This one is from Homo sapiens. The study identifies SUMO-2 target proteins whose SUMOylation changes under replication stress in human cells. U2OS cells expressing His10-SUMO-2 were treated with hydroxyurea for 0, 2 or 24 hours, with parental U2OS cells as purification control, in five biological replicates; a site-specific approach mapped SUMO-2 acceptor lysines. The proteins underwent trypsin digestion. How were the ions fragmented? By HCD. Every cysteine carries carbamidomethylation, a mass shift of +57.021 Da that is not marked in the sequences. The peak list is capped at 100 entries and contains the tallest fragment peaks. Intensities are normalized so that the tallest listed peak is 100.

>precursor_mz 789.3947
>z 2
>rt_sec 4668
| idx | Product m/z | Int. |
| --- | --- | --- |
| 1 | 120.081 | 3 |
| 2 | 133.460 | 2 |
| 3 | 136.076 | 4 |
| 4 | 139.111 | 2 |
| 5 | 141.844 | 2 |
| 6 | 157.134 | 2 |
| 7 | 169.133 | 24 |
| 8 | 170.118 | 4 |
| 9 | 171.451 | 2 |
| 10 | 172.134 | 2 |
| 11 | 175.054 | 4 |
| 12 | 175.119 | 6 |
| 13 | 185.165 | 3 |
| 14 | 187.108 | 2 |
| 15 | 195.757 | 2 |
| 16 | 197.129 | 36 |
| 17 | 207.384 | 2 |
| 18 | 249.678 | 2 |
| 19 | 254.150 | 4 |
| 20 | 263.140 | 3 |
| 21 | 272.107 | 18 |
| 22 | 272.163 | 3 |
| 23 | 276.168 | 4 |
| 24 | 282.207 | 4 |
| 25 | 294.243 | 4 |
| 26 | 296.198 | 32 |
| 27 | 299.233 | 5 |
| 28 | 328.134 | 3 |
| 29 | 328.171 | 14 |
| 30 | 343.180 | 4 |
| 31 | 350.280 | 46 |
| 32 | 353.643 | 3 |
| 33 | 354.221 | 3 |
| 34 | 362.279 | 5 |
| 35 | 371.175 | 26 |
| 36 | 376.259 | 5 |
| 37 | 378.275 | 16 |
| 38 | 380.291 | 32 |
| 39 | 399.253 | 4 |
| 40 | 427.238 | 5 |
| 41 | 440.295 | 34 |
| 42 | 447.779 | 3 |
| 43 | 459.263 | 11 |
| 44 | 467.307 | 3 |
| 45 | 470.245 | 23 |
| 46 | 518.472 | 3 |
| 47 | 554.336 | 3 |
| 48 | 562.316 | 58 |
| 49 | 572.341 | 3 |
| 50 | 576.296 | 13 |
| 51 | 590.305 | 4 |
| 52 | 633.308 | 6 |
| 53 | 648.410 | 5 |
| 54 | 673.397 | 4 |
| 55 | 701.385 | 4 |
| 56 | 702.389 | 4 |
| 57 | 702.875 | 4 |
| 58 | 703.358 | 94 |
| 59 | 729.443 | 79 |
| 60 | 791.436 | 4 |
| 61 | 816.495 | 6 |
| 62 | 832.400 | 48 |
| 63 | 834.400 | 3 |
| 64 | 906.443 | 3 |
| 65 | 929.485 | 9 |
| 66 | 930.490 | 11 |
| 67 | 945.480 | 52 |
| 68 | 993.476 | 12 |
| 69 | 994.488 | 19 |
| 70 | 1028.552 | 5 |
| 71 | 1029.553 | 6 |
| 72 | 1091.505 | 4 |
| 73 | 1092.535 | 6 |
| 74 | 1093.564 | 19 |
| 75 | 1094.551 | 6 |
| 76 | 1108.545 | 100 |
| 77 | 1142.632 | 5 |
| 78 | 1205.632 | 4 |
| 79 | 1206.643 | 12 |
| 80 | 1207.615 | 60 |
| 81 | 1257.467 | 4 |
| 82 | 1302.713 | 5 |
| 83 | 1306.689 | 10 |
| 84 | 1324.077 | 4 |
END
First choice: (+43.01)-MPVVYLEPCAVTR
ID confidence: 0.99
Mods: carbamylation on the N-terminus
Chemical formula: C69H112N18O20S2
Precursor mass error: +0.4 ppm
Share of listed intensity explained: 51%
Cleavages seen: 9 of 12
Neutral mass: 1576.775 Da
Assignments: 136.076 (imm Y); 169.133 (int(PV-CO)); 175.054 (b1+); 175.119 (y1+); 197.129 (int(PV)); 254.150 (int(AVT-H2O)); 263.140 (int(VY)); 272.107 (b2+); 272.163 (int(AVT)); 276.168 (y2+); 296.198 (int(PVV)); 343.180 (a3+); 371.175 (b3+); 459.263 (int(PVVY)); 470.245 (b4+); 572.341 (int(PVVYL)); 633.308 (b5+); 701.385 (int(PVVYLE)); 703.358 (y6+); 832.400 (y7+); 945.480 (y8+); 1108.545 (y9+); 1207.615 (y10+); 1306.689 (y11+)